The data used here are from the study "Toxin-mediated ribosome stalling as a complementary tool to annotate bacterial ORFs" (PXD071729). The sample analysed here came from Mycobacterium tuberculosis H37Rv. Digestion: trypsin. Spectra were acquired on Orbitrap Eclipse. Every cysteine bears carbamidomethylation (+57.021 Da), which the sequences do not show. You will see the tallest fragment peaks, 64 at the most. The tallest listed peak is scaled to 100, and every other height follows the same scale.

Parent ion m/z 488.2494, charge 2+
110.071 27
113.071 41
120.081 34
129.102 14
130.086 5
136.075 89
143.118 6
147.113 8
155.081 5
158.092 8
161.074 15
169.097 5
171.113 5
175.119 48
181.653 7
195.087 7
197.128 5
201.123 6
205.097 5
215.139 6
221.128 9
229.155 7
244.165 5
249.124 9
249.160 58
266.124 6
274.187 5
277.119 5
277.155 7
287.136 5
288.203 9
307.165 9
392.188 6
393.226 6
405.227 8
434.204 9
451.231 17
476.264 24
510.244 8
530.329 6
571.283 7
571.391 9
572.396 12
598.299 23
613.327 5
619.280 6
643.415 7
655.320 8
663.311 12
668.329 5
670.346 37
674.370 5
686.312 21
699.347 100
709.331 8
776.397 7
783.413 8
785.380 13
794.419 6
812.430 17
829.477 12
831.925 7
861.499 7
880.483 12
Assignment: YLTFFER
Confidence in the match: 99%
Lower-ranked matches: none
Formula: C48H66N10O12; Mass error: -2.0 ppm; Backbone bonds with an ion: 5 of 6; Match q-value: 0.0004; Protein match: Mycolic acid methyltransferase MmaA1 (mmaA1, P9WPB1); Residues: 146-152; Protein's organism: Mycobacterium tuberculosis; Neutral mass: 974.484 Da
Fragment assignments:
immonium F 120.08
immonium Y 136.08
y1-NH3+ 158.09
y1+ 175.12
int LT-H2O 197.13
int LT 215.14
int TF-CO 221.13
int TF 249.12
a2+ 249.16
int FE 277.12
b2+ 277.16
y2-NH3+ 287.14
y3-NH3+ 434.20
y3+ 451.23
y4+ 598.30
y5+ 699.35
y6-H2O+ 794.42
y6+ 812.43